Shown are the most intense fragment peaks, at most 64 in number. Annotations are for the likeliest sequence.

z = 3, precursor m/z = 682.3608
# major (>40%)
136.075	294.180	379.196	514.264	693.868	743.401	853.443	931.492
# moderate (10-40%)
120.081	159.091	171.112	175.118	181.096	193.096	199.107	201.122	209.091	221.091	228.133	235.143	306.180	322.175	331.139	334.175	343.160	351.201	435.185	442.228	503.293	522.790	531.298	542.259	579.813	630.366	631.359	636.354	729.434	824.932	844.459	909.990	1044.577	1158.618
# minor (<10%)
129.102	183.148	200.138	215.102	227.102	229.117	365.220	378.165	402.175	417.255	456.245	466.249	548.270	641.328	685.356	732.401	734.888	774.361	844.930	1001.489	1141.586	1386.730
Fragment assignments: 136.075 imm. Y | 171.112 int LG | 175.118 y1 | 193.096 int GY-CO | 199.107 a2 | 200.138 int IN-CO | 201.122 int LS | 209.091 b2-H2O | 215.102 int VD | 221.091 int GY | 227.102 b2 | 228.133 int IN | 229.117 int DI | 322.175 b3-H2O | 334.175 int LGY | 343.160 int DIN | 365.220 y6²⁺ | 378.165 int YVD | 379.196 b4-H2O | 417.255 y3 | 435.185 int GYVD | 442.228 int VDIN | 456.245 int DINL | 466.249 y8²⁺ | 522.790 y9²⁺ | 531.298 y4 | 542.259 b5-H2O | 579.813 y10²⁺ | 630.366 y5 | 636.354 y11²⁺ | 641.328 b6-H2O | 685.356 y12-NH3²⁺ | 693.868 y12²⁺ | 729.434 y6 | 734.888 y13-NH3²⁺ | 743.401 y13²⁺ | 774.361 b7 | 824.932 y14²⁺ | 844.459 y7 | 844.930 y15-NH3²⁺ | 853.443 y15²⁺ | 909.990 y16²⁺ | 931.492 y8 | 1001.489 b9 | 1044.577 y9 | 1141.586 y10-NH3 | 1158.618 y10 | 1386.730 y12
Candidate sequences:
#1 EPLGYVDINLSDVVNNKR - confident
Modified residues: none | Chemical formula: C89H145N25O30 | Monoisotopic mass: 2044.0589 Da | Matched intensity: 81% | Cleavages seen: 15 of 17 | Neutral mass: 2044.061 Da | Residues the ladder does not order: E1-P2, N16-K17

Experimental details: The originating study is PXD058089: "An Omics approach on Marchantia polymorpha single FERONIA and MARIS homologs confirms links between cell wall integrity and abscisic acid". The sample material stems from Marchantia polymorpha. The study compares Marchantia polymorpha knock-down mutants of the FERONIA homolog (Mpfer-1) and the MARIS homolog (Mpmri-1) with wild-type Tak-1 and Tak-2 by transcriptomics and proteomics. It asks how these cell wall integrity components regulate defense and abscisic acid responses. Sample details: run type: fraction series; material: thallus with rhizoids; pooled conditions: Tak-1, Tak-2, Mpfer-1, Mpmri-1; extract: strong cation exchange fractionation; fraction: SCX fraction 8. Peptides were produced with trypsin as the protease. Fragmentation by HCD; spectra measured on Q Exactive Plus.